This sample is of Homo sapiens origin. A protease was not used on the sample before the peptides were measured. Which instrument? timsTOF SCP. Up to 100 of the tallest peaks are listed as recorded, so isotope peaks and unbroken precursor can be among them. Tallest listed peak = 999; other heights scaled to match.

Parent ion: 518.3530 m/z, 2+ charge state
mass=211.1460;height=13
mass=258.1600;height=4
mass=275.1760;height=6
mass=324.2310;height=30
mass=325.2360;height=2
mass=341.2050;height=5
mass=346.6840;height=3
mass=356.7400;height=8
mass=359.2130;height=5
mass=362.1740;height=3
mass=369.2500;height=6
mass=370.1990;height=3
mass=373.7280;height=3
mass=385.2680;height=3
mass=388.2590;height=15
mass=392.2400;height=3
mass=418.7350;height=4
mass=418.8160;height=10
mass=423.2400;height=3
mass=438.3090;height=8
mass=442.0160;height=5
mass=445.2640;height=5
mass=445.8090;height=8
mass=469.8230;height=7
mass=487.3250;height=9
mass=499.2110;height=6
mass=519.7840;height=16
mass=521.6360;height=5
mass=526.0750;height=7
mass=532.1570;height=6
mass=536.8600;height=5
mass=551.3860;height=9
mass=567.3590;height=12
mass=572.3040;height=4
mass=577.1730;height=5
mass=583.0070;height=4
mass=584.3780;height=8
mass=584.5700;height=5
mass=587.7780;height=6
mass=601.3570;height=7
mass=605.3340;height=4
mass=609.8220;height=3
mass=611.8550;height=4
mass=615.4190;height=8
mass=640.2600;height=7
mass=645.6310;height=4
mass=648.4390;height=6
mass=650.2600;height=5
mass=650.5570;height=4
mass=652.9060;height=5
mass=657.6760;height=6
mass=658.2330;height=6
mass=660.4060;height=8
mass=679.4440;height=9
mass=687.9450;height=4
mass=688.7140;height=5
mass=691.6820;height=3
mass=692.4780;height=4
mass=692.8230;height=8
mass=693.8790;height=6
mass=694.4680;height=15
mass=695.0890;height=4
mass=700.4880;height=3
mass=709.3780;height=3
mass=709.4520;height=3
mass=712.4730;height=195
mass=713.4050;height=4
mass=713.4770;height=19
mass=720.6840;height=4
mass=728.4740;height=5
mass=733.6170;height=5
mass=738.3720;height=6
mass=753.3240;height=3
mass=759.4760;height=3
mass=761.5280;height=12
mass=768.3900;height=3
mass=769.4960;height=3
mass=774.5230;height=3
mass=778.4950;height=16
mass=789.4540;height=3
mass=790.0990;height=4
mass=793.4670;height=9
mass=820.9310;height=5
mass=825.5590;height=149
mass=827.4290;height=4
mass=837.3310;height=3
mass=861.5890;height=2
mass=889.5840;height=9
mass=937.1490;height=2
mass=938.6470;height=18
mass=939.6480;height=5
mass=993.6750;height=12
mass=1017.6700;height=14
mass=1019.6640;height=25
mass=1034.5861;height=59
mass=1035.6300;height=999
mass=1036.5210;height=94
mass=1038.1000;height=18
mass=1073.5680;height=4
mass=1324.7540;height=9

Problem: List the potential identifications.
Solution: PLLPKVLQK [confident, 99%]

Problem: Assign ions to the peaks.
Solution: 211.1460: b(2); 275.1760: y(2); 324.2310: b(3); 325.2360: b(3) isotope; 356.7400: y(6)++; 388.2590: y(3); 438.3090: internal LPKV; 469.8230: y(8)++; 487.3250: y(4); 615.4190: y(5); 712.4730: y(6); 713.4770: y(6) isotope; 761.5280: b(7); 825.5590: y(7); 938.6470: y(8); 939.6480: y(8) isotope

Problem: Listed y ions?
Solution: y2, y3, y4, y5, y6, y7 and y8.

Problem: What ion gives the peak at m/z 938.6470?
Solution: The identity of the m/z 938.6470 peak is y(8): the last 8 residues (LLPKVLQK), charge 1+.

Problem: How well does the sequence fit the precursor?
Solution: theoretical_mz=518.3499; error=+6.0 ppm.

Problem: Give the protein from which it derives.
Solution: E3 SUMO-protein ligase ZBED1 (ZBED1, O96006), residues 599 to 607.